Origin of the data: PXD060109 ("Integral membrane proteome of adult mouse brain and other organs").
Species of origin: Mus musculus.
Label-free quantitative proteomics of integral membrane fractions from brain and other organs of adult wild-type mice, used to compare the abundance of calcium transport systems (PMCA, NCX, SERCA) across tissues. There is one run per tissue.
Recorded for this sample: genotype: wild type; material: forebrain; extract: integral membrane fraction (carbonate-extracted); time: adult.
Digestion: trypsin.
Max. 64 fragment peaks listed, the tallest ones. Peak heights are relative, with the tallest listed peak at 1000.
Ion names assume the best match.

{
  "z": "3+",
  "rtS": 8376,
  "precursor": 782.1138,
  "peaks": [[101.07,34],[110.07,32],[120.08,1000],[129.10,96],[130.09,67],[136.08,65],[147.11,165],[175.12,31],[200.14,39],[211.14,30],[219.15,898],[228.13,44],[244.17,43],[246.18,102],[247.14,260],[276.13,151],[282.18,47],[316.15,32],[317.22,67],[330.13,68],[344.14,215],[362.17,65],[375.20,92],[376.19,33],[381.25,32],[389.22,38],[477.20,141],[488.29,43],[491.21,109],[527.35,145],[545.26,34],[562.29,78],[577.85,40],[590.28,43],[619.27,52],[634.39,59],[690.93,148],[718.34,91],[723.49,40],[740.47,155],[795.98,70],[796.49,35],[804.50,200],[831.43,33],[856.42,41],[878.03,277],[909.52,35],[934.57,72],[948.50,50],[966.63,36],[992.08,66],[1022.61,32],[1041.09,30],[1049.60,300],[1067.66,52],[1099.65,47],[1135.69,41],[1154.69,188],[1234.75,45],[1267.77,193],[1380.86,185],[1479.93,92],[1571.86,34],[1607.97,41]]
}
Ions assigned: 147.11 (y1), 246.18 (y2), 317.22 (y3), 527.35 (y5), 1067.66 (y10), 1154.69 (y11), 577.85 (y11^2+), 1267.77 (y12), 634.39 (y12^2+), 1380.86 (y13), 690.93 (y13^2+), 1479.93 (y14), 740.47 (y14^2+), 1607.97 (y15), 804.50 (y15^2+), 878.03 (y16^2+), 934.57 (y17^2+), 992.08 (y18^2+), 1049.60 (y19^2+), 247.14 (b2), 362.17 (b3), 477.20 (b4), 590.28 (b5), 129.10 (y1-H2O), 130.09 (y1-NH3), 795.98 (y15-NH3^2+), 219.15 (a2), 562.29 (a5), 200.14 (internal-QV-CO), 211.14 (internal-PL), 228.13 (internal-QV), 276.13 (internal-FQ), 282.18 (internal-PLA), 330.13 (internal-VDD), 344.14 (internal-DDL), 375.20 (internal-FQV), 376.19 (internal-DLF), 381.25 (internal-VPLA), 389.22 (internal-LFQ), 488.29 (internal-LFQV), 491.21 (internal-DDLF), 101.07 (imm. Q), 120.08 (imm. F)
Candidate sequences:
1. FVDDLFQVILSTSRPVPLAVK (prob. 0.99)
Modifications: none | Molecular formula: C110H178N26O30 | Monoisotopic mass: 2343.3202 Da | Backbone bonds with an ion: 14 of 20 | Protein match: Plexin-B1 (Plxnb1, Q8CJH3) | Organism: Mus musculus | Residues whose order the peaks leave open: F1-V2, T12-V16, P17-L18